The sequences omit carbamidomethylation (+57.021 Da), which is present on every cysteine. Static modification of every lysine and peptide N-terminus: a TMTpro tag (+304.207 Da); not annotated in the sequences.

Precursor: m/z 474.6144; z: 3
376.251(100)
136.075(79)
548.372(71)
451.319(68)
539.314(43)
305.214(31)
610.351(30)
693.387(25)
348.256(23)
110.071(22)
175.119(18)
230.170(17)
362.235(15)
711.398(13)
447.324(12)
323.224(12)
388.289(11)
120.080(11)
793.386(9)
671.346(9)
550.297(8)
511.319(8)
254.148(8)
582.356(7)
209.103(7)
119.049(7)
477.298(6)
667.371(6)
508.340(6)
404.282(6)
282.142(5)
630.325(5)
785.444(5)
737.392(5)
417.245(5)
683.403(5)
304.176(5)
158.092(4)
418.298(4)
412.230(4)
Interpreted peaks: 451.319 y1 +K | 548.372 y2 +P | 376.251 b1 +A | 539.314 b2 +Y | 610.351 b3 +A | 711.398 b4 +T | 693.387 b4-H2O | 348.256 a1 | 511.319 a2 | 582.356 a3 | 683.403 a4 | 136.075 immonium Y | 305.214 whole tag
Proposed peptides:
  AYATYPK (prob. 98%)
Elemental formula: C55[13C]14H106N10[15N]4O17; Theoretical neutral mass: 1420.8211 Da; Share of listed intensity explained: 69%; Backbone bonds with an ion: 6 of 6; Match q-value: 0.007; Source protein: ATP-dependent DNA helicase DDX31 (Ddx31, Q6NZQ2); Taxon: Mus musculus; Order taken from the database: none

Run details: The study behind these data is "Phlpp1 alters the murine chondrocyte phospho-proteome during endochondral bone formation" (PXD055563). The sample was obtained from Mus musculus. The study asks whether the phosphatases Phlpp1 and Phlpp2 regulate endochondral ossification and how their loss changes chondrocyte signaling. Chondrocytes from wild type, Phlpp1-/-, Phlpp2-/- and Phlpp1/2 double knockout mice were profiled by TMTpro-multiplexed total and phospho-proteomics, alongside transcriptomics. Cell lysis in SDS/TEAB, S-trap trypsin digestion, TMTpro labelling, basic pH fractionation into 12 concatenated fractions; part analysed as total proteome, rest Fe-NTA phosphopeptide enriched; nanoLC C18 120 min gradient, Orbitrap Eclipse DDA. Sample conditions: material: chondrocytes; extract: total protein (unenriched); fraction: 01. The protease here was trypsin.